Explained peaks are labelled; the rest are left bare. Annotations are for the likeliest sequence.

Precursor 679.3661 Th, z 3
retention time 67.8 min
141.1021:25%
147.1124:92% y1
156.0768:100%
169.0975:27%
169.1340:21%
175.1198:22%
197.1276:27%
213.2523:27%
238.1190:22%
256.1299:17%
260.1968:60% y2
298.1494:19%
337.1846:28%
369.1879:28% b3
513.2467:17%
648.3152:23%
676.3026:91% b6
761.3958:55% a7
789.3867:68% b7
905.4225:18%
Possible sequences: {"RPDGSYIKFDENAAVILK": "probable, 90%"}
Modified residues: none; Chemical formula: C92H146N24O28; Calculated monoisotopic mass: 2035.0738 Da; Precursor mass error: +1.3 ppm; Matched intensity: 50%; Bond coverage: 5 of 17; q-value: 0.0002; Precursor neutral mass: 2035.076 Da; Order not fixed by the main ion series: R1-D3, G4-Y6, K8-I16

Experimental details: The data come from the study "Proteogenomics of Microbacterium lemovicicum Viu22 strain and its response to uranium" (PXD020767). Sample: Microbacterium sp. LEw-1055. Conditions of this sample: strain: Viu22. Cleaved with trypsin. The data come from Q Exactive HF.